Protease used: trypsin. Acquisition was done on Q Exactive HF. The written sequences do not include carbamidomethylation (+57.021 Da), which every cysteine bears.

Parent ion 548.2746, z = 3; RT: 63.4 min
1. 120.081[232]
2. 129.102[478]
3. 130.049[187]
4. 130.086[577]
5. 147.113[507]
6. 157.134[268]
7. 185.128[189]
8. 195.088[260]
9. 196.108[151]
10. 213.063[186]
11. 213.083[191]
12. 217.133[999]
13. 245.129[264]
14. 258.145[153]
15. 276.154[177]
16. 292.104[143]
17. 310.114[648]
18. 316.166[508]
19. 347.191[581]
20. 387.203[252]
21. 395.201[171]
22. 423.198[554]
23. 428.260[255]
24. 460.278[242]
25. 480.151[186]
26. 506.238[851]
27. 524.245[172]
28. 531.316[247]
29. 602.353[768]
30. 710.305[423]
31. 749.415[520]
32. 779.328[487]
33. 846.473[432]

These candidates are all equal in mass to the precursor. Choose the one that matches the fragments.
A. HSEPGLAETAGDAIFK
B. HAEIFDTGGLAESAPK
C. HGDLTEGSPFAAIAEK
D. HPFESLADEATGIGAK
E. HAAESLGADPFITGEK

It is C, HGDLTEGSPFAAIAEK.

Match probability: 99%
Explained peaks:
- Imm-F, 120.081
- y1-H2O, 129.102
- y1-NH3, 130.086
- y1, 147.113
- AI-CO internal, 157.134
- AI internal, 185.128
- b2, 195.088
- PF-CO internal, 217.133
- PF internal, 245.129
- y2-H2O, 258.145
- y2, 276.154
- b3-H2O, 292.104
- b3, 310.114
- PFA internal, 316.166
- y3, 347.191
- PFAA internal, 387.203
- a4, 395.201
- b4, 423.198
- y4, 460.278
- b5-H2O, 506.238
- b5, 524.245
- y5, 531.316
- y6, 602.353
- b7, 710.305
- y7, 749.415
- b8-H2O, 779.328
- y8, 846.473